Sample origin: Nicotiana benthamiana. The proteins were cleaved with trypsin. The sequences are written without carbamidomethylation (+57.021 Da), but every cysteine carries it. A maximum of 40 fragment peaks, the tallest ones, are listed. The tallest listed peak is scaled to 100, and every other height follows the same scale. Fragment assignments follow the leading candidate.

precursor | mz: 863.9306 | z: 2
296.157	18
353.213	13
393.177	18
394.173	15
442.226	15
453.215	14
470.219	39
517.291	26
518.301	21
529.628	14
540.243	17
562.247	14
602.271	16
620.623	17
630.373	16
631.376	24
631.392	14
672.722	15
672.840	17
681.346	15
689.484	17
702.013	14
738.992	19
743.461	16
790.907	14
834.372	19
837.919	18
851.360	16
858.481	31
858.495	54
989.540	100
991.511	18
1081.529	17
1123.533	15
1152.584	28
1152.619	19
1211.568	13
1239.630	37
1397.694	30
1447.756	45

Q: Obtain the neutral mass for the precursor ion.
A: The neutral mass is 1725.847 Da, from (m/z − 1.00728) × 2.

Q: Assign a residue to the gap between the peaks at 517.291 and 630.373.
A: The two peaks differ by 113.082; this matches leucine or isoleucine (L/I), residue mass 113.084.

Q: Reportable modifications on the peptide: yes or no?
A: No reportable modification.

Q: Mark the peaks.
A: [(517.291, "y4"), (630.373, "y5"), (743.461, "y6"), (858.495, "y7"), (989.540, "y8"), (1152.584, "y9"), (1239.630, "y10"), (1397.694, "y12"), (790.907, "y14-NH3^2+"), (470.219, "b5-H2O"), (851.360, "b8-H2O")]

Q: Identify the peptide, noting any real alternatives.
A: ESLGTSYMDLIELQK, 99%

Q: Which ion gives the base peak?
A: The annotation at m/z 989.540 is y8, which stands for the last 8 residues (MDLIELQK), charge 1+.